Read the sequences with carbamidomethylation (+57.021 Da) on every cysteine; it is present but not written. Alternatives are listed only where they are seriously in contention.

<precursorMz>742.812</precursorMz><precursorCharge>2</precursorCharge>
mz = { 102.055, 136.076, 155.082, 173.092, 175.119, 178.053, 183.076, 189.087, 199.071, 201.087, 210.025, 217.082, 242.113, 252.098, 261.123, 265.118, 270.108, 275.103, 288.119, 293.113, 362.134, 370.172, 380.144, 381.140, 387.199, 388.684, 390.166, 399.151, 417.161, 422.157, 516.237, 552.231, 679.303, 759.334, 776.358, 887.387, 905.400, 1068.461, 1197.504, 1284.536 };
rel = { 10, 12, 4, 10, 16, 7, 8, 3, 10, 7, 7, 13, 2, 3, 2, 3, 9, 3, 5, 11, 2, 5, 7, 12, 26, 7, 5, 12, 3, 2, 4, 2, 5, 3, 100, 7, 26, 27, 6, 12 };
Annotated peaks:
y1+ +R: 175.119
y3+ +PD: 387.199
y4+ +E: 516.237
y5+ +Y: 679.303
y6+ +P: 776.358
y6++: 388.684
y7+ +E: 905.400
y8+ +Y: 1068.461
y9+ +E: 1197.504
y10+ +S: 1284.536
b2+ +EA: 201.087
b3+ +S: 288.119
b4+ +E: 417.161
y3-NH3+: 370.172
y6-NH3+: 759.334
y7-H2O+: 887.387
b2-H2O+: 183.076
b3-H2O+: 270.108
b4-H2O+: 399.151
a1+: 102.055
a2+: 173.092
int. SE-CO: 189.087
int. SE-H2O: 199.071
int. SE: 217.082
int. PY: 261.123
int. EY-CO: 265.118
int. EY-H2O: 275.103
int. EY: 293.113
int. SEY-H2O: 362.134
int. SEY: 380.144
int. YEP: 390.166
int. EYE: 422.157
imm. Y: 136.076
Interpretation: EASEYEPYEPDR, secure
Molecular formula: C64H89N15O26
Backbone bonds with an ion: 9 of 11

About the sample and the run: The digest was prepared with trypsin. MS instrument: Q Exactive | fragmentation: HCD.